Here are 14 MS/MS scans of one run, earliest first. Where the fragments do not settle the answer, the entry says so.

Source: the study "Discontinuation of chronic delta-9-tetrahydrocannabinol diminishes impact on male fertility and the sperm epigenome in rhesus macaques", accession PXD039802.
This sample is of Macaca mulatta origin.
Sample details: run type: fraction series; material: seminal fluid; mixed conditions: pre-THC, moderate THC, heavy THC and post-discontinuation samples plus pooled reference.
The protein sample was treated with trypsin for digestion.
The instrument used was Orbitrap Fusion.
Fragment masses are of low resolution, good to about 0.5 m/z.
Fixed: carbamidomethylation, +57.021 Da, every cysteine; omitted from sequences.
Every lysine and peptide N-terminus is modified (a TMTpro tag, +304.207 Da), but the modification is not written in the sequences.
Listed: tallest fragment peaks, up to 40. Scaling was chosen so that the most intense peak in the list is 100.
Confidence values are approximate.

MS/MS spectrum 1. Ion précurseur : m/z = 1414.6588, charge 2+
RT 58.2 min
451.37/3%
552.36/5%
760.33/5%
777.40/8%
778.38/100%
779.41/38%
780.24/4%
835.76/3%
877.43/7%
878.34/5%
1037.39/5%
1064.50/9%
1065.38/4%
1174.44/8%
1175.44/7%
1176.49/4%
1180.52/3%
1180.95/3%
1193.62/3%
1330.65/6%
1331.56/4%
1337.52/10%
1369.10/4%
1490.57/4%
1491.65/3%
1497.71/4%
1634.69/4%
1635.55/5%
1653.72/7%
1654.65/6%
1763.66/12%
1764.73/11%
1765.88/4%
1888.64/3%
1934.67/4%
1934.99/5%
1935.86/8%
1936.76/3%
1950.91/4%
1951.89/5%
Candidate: YFYVCHYCHEGNDPETK selected as M+1
ID confidence: secure
Also possible: none
Explained peaks: 451.37 y(1), 552.36 y(2), 760.33 b(3)-H2O, 778.38 y(4) or b(3), 877.43 b(4), 878.34 b(4) M+1, 1037.39 b(5), 1064.50 y(7), 1065.38 y(7) M+1, 1174.44 b(6), 1175.44 b(6) M+1, 1180.52 y(16)(2+), 1193.62 y(8), 1330.65 y(9), 1331.56 y(9) M+1, 1337.52 b(7), 1490.57 y(10), 1491.65 y(10) M+1, 1497.71 b(8), 1634.69 b(9), 1653.72 y(11), 1654.65 y(11) M+1, 1763.66 b(10), 1764.73 b(10) M+1, 1934.67 b(12), 1950.91 y(13), 1951.89 y(13) M+1

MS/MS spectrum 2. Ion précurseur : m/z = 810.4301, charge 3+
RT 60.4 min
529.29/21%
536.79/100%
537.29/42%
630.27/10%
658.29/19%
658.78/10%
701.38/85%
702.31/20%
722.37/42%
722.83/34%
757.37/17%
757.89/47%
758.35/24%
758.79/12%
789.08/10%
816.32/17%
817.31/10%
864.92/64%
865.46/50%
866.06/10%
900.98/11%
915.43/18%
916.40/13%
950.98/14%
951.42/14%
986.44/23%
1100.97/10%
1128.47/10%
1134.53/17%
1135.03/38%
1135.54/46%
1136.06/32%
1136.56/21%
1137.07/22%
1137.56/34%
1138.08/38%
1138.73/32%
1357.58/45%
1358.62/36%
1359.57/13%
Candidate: KGYDGWQAVDATPQER
ID confidence: secure
Also possible: none
Error: +2.2 ppm
Explained peaks: 529.29 y(4), 536.79 b(4)(2+), 630.27 y(5), 658.29 b(6)(2+), 701.38 y(6), 702.31 y(6) M+1, 722.37 b(7)(2+), 757.89 b(8)(2+), 816.32 y(7), 817.31 y(7) M+1, 864.92 b(10)(2+), 900.98 b(11)(2+), 915.43 y(8), 916.40 y(8) M+1, 951.42 b(12)(2+), 986.44 y(9), 1128.47 b(15)(2+), 1357.58 y(12), 1358.62 y(12) M+1

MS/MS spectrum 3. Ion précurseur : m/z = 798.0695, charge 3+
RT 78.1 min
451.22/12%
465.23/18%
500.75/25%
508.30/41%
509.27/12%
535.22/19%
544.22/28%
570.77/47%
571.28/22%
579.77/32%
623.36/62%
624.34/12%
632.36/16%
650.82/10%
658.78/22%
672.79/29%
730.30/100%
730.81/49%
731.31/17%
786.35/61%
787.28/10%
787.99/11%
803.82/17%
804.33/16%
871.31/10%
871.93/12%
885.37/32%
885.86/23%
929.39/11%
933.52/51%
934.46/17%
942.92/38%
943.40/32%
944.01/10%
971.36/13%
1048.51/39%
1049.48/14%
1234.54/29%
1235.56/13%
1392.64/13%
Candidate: EVVCHASAWDFYN[Deamidated]GK
ID confidence: secure
Also possible: none
Error: +2.2 ppm
Explained peaks: 451.22 y(1), 465.23 b(5)(2+), 500.75 b(6)(2+), 508.30 y(2), 509.27 y(2) M+1, 535.22 b(7)-H2O(2+), 544.22 b(7)(2+), 570.77 b(8)-H2O(2+), 579.77 b(8)(2+), 623.36 y(3), 624.34 y(3) M+1, 632.36 b(3), 672.79 b(9)(2+), 730.30 b(10)(2+), 786.35 y(4), 787.28 y(4) M+1, 803.82 b(11)(2+), 871.93 y(12)-H2O(2+), 885.37 b(12)(2+), 929.39 b(5), 933.52 y(5), 934.46 y(5) M+1, 942.92 b(13)(2+), 1048.51 y(6), 1049.48 y(6) M+1, 1234.54 y(7), 1235.56 y(7) M+1, 1392.64 y(9)

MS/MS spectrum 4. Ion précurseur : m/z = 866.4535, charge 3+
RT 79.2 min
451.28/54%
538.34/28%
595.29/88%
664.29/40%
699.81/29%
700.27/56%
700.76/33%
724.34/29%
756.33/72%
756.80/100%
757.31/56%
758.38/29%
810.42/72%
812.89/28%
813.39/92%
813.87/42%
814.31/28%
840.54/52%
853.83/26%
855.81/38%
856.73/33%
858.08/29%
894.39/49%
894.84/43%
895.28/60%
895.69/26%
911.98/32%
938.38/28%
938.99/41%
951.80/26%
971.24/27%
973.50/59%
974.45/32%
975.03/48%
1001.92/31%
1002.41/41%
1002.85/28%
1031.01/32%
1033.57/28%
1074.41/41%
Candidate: VETDYDHYALLYSQGSK
ID confidence: secure
Also possible: none
Error: +3.1 ppm
Explained peaks: 451.28 y(1), 538.34 y(2), 595.29 y(3), 664.29 b(8)(2+), 700.27 b(9)(2+), 756.80 b(10)(2+), 810.42 y(5), 813.39 b(11)(2+), 894.84 b(12)(2+), 938.38 b(13)(2+), 973.50 y(6), 974.45 y(6) M+1, 1002.41 b(14)(2+), 1074.41 b(16)(2+)

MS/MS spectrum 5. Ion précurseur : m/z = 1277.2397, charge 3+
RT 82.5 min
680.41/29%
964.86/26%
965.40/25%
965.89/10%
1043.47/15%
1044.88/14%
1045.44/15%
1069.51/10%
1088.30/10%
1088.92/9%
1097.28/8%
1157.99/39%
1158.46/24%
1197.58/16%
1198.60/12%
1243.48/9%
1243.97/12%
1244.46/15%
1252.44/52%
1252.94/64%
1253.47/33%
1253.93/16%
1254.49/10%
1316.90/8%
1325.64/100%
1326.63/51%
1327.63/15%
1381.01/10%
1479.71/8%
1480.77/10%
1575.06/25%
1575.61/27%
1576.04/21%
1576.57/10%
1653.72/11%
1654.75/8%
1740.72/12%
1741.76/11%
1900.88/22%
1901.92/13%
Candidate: LYVPYEQGAPCASCPNNCDDGLCTN[Deamidated]GCK
ID confidence: outside chance
Also possible: LYVPYEQGAPCASCPNN[Deamidated]CDDGLCTNGCK (outside chance); LYVPYEQGAPCASCPN[Deamidated]NCDDGLCTNGCK (outside chance); LYVPYEQGAPCASCPNNCDDGLCTNGCK selected as M+1 (outside chance)
Explained peaks for the first candidate: 680.41 b(3), 965.40 y(14)(2+), 1045.44 y(15)(2+), 1069.51 b(6), 1088.92 y(16)(2+), 1197.58 b(7) or y(8)-NH3, 1243.97 y(19)-H2O(2+), 1252.94 y(19)(2+), 1316.90 y(21)(2+), 1325.64 b(9), 1326.63 b(9) M+1, 1381.01 y(22)(2+), 1575.61 y(25)(2+), 1653.72 b(12), 1654.75 b(12) M+1, 1740.72 b(13), 1741.76 b(13) M+1, 1900.88 b(14), 1901.92 b(14) M+1

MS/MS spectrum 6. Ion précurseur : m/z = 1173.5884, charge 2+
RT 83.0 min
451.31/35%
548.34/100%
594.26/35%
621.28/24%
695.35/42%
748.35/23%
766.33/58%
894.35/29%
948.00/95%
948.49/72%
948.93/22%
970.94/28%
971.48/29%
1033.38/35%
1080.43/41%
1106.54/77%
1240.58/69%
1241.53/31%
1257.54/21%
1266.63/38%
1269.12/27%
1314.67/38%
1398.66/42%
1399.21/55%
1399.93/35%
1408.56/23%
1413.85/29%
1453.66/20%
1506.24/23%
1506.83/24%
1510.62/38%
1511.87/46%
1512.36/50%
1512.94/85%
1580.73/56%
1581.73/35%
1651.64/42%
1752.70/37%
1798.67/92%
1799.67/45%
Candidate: SSDGDGAWCPAGSVFPK
ID confidence: secure
Also possible: none
Error: +0.6 ppm
Explained peaks: 451.31 y(1), 548.34 y(2), 594.26 b(3), 695.35 y(3), 748.35 b(5)-H2O, 766.33 b(5), 894.35 b(7), 1080.43 b(8), 1106.54 y(8), 1240.58 b(9), 1241.53 b(9) M+1, 1266.63 y(9), 1408.56 b(11), 1506.83 y(11)-NH3, 1580.73 y(12), 1581.73 y(12) M+1, 1651.64 b(14), 1752.70 y(14), 1798.67 b(15), 1799.67 b(15) M+1

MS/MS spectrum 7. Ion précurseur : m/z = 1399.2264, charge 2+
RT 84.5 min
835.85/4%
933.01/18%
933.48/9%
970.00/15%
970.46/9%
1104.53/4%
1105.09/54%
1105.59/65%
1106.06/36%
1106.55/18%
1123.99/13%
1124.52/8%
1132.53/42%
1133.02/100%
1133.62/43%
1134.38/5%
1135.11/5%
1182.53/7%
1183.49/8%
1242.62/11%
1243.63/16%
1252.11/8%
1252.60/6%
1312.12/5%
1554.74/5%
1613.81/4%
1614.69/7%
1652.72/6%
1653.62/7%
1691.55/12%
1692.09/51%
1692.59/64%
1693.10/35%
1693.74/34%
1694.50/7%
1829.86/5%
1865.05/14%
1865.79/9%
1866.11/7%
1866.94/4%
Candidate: LDGFPPGRPSPENLNQICLPDR selected as M+1
ID confidence: favoured
Also possible: none
Explained peaks: 933.48 y(16)(2+), 970.46 b(7)-H2O, 1133.02 y(20)(2+), 1242.62 y(10), 1554.74 b(12), 1652.72 y(14), 1653.62 y(14) M+1, 1865.79 y(16)

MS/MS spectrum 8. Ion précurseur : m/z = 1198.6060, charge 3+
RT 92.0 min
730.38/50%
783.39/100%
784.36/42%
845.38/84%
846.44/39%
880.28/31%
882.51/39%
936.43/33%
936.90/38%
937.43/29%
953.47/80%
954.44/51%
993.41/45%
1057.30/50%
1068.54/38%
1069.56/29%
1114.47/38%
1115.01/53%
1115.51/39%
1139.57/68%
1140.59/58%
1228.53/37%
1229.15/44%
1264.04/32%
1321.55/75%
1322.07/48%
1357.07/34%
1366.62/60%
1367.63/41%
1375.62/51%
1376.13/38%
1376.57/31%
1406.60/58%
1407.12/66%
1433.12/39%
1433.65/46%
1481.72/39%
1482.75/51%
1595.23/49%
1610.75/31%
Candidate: TPGAVN[Deamidated]ACHISCNALLQDNIADAVTCAK
ID confidence: favoured
Also possible: TPGAVNACHISCN[Deamidated]ALLQDNIADAVTCAK (outside chance)
Too few site-determining ions to place the modification firmly.
Explained peaks for the first candidate: 730.38 b(5), 783.39 y(4), 784.36 y(4) M+1, 845.38 b(6), 846.44 b(6) M+1, 880.28 b(14)(2+), 882.51 y(5), 936.90 b(15)(2+), 953.47 y(6), 954.44 y(6) M+1, 993.41 b(16)(2+), 1057.30 b(17)(2+), 1068.54 y(7), 1069.56 y(7) M+1, 1115.01 b(18)(2+), 1139.57 y(8), 1140.59 y(8) M+1, 1228.53 b(20)(2+), 1264.04 b(21)(2+), 1321.55 b(22)(2+), 1357.07 b(23)(2+), 1366.62 y(10), 1367.63 y(10) M+1, 1375.62 y(22)(2+), 1406.60 b(24)(2+), 1433.12 y(23)(2+), 1481.72 y(11), 1595.23 y(27)(2+)

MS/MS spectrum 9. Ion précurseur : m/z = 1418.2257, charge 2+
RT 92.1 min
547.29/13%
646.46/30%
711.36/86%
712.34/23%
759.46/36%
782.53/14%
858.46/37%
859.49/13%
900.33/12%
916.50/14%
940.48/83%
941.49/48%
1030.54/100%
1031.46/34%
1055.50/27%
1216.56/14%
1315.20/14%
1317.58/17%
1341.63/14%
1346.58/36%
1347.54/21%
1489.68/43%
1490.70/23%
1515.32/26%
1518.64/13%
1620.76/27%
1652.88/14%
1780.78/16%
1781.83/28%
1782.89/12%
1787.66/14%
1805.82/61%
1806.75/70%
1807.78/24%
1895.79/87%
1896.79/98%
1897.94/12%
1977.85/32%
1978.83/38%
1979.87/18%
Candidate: GQGVLVGN[Deamidated]WTGDYQDGTAPYK
ID confidence: probable
Also possible: none
Error: -0.1 ppm
Explained peaks: 547.29 b(3), 646.46 b(4), 711.36 y(3), 712.34 y(3) M+1, 759.46 b(5), 782.53 y(4), 858.46 b(6), 859.49 b(6) M+1, 940.48 y(6), 941.49 y(6) M+1, 1030.54 b(8), 1031.46 b(8) M+1, 1055.50 y(7), 1216.56 b(9), 1317.58 b(10), 1346.58 y(9), 1347.54 y(9) M+1, 1489.68 b(12), 1490.70 b(12) M+1, 1518.64 y(11), 1652.88 b(13), 1780.78 b(14), 1805.82 y(13), 1806.75 y(13) M+1, 1895.79 b(15), 1896.79 b(15) M+1, 1977.85 y(15), 1978.83 y(15) M+1

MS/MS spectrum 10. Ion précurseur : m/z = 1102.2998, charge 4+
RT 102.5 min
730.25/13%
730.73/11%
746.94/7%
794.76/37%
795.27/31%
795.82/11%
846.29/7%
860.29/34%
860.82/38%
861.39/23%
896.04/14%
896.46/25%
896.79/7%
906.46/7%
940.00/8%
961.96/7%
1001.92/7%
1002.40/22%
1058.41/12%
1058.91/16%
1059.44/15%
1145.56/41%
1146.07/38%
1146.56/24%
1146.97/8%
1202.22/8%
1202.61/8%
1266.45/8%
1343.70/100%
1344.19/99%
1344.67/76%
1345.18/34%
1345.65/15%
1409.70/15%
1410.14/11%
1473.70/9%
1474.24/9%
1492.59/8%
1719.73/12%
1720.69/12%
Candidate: none found

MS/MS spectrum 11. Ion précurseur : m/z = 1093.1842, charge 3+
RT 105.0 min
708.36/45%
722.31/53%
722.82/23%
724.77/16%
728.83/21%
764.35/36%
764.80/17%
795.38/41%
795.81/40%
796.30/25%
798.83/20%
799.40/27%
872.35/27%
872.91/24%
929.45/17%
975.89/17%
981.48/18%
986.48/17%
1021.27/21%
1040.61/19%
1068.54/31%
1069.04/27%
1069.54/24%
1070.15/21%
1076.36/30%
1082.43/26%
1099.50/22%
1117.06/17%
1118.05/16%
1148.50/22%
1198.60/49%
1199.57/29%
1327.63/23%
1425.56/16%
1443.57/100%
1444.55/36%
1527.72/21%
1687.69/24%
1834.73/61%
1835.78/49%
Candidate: YAQDFGLVEEACFPYTGN[Deamidated]DSPCK
ID confidence: probable
Also possible: none
Error: +2.0 ppm
Explained peaks: 708.36 y(3), 722.31 y(10)(2+), 728.83 b(10)(2+), 764.80 b(11)(2+), 795.38 y(4), 795.81 y(11)(2+), 929.45 b(5), 975.89 y(14)(2+), 986.48 b(6), 1040.61 y(15)(2+), 1082.43 y(7), 1099.50 b(7), 1198.60 b(8), 1199.57 b(8) M+1, 1327.63 b(9), 1425.56 y(10)-H2O, 1443.57 y(10), 1444.55 y(10) M+1, 1527.72 b(11), 1687.69 b(12), 1834.73 b(13), 1835.78 b(13) M+1

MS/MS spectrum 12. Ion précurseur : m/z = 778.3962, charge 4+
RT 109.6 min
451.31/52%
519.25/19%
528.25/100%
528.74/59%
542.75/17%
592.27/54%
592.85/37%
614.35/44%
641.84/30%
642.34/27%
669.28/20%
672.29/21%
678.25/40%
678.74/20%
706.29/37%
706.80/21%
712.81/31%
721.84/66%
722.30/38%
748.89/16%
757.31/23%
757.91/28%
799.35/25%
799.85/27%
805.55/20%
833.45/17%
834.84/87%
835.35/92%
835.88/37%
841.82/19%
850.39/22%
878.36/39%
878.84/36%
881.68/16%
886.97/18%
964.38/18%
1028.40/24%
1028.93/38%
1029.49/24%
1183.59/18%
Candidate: GFYPSDIVVEWASNGQ[Deamidated]PENTYK
ID confidence: outside chance
Also possible: GFYPSDIVVEWASNGQPEN[Deamidated]TYK (outside chance); GFYPSDIVVEWASN[Deamidated]GQPENTYK (outside chance)
Too few site-determining ions to place the modification firmly.
Explained peaks for the first candidate: 451.31 y(1), 528.25 y(6)(2+), 614.35 y(2), 672.29 b(3), 721.84 y(10)(2+), 757.31 y(11)(2+), 799.85 b(11)(2+), 835.35 b(12)(2+), 850.39 y(12)(2+), 878.36 b(13)(2+), 964.38 y(14)(2+) or b(15)(2+), 1028.93 b(16)(2+), 1183.59 b(8)

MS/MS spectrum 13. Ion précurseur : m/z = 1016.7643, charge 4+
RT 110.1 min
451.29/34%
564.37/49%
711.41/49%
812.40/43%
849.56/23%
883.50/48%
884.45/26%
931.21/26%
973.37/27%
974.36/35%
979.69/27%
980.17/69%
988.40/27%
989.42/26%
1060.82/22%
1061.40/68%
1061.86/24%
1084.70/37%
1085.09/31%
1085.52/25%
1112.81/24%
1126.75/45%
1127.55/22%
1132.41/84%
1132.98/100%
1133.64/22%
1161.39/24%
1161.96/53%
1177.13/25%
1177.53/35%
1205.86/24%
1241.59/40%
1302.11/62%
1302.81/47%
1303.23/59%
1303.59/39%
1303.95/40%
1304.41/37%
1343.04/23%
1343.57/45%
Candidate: DDNPN[Deamidated]LPPLVRPEVDVMCTAFHDNEATFLK
ID confidence: outside chance
Also possible: DDN[Deamidated]PNLPPLVRPEVDVMCTAFHDNEATFLK (outside chance)
Too few site-determining ions to place the modification firmly.
Explained peaks for the first candidate: 451.29 y(1), 564.37 y(2), 711.41 y(3), 812.40 y(4), 849.56 y(12)(2+), 883.50 y(5), 884.45 y(5) M+1, 974.36 b(6), 980.17 b(23)(3+) or b(15)-H2O(2+), 1061.40 b(25)(3+), 1085.09 b(26)(3+), 1126.75 y(7), 1127.55 y(7) M+1, 1177.53 y(28)(3+), 1241.59 y(8), 1343.04 y(20)(2+), 1343.57 b(21)(2+)

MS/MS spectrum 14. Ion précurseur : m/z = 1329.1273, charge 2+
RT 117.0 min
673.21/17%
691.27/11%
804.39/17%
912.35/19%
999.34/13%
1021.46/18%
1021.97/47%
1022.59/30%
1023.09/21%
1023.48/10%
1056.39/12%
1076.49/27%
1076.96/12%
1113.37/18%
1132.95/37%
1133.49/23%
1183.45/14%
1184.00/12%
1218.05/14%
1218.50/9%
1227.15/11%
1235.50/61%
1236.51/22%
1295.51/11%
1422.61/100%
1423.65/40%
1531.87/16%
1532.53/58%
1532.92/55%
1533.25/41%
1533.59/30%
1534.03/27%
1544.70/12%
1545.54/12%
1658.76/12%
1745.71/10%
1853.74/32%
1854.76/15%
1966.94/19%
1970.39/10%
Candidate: STCSGDSGGPLVCDGVLQGITSW
ID confidence: probable
Also possible: none
Error: -1.2 ppm
Explained peaks: 673.21 y(6)-H2O, 691.27 y(6), 804.39 y(7), 912.35 b(6), 999.34 b(7), 1056.39 b(8), 1113.37 b(9), 1218.50 y(11)-NH3, 1235.50 y(11), 1236.51 y(11) M+1, 1422.61 b(12), 1423.65 b(12) M+1, 1544.70 y(14), 1545.54 y(14) M+1, 1658.76 y(16), 1745.71 y(17), 1853.74 b(16), 1854.76 b(16) M+1, 1966.94 b(17)